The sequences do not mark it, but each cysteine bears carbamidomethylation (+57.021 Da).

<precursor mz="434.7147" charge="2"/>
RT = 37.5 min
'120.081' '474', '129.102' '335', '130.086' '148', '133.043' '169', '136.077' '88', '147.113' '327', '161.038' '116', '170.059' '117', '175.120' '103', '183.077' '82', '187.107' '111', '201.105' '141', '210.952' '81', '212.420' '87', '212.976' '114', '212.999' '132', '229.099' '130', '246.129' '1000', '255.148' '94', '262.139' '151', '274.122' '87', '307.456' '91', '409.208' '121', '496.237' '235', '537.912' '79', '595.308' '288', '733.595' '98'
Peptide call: CIVSFDK (prob. 99%)
Mods: only the fixed ones
Calculated mass: 867.4160 Da
Mass error: -1.4 ppm
Matched intensity: 69%
Neutral mass: 867.415 Da
Fragment matches: 120.081: imm. F, 129.102: y1-H2O, 130.086: y1-NH3, 133.043: a1, 147.113: y1, 187.107: VS internal, 246.129: a2, 262.139: y2, 274.122: b2, 409.208: y3, 496.237: y4, 595.308: y5

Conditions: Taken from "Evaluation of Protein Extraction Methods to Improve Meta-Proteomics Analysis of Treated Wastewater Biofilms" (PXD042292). The protease used was trypsin. MS used: Q Exactive HF.